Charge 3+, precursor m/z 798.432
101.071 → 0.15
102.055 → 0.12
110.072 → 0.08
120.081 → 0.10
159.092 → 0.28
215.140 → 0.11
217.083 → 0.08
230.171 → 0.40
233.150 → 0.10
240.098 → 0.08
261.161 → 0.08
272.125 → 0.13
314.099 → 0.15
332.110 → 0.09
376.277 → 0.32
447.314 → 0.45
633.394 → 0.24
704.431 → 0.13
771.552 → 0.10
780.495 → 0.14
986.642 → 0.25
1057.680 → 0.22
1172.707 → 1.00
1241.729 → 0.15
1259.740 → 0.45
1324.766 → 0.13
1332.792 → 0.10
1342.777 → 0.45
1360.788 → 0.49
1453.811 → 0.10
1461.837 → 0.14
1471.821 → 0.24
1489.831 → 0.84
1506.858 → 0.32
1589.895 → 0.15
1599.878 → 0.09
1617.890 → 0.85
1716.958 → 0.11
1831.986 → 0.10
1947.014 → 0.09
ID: [TMT6plex]-K[TMT6plex]LASQADSTEQVDDTILT
ID confidence: 99%
Other candidates: nothing close
Modifications: a TMT 6/10/11-plex tag on the N-terminus and a TMT 6/10/11-plex tag on K1
Calculated monoisotopic mass: 2392.2739 Da
Bond coverage: 12 of 17
From protein: Stalled ribosome sensor GCN1 (GCN1, Q92616)
Location: 2654-2671
Species: Homo sapiens
Measured neutral mass: 2392.274 Da
Peak annotations: 1172.707 -> b(7) | 1617.890 -> b(11) | 1489.831 -> b(10) | 1360.788 -> b(9) | 1259.740 -> b(8) | 1342.777 -> b(9)-H2O | 230.171 -> tag ion | 986.642 -> b(5) | 1471.821 -> b(10)-H2O | 1057.680 -> b(6) | 1241.729 -> b(8)-H2O | 101.071 -> imm Q | 314.099 -> internal DDT-H2O | 1589.895 -> a(11) | 1461.837 -> a(10) | 102.055 -> y(1)-H2O | 1716.958 -> b(12) | 215.140 -> y(2)-H2O | 233.150 -> y(2) | 771.552 -> b(3) | 1831.986 -> b(13) | 1332.792 -> a(9) | 1599.878 -> b(11)-H2O | 1947.014 -> b(14) | 332.110 -> internal DDT | 217.083 -> internal DT

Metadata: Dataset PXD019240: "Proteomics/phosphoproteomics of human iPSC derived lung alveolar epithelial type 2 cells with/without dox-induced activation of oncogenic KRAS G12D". Species of origin: Homo sapiens. Sample conditions: strain: iPSC line with NKX2-1 GFP and SFTPC tdTomato reporters; material: iPSC-derived alveolar epithelial type 2 cells; genotype: doxycycline-inducible KRAS G12D in AAVS1; extract: whole proteome; tmt mix: doxycycline vs vehicle. Peptides were generated by digestion with trypsin. Acquisition was done on Q Exactive HF-X. Charge deconvolution was applied to those fragments whose charge was readable.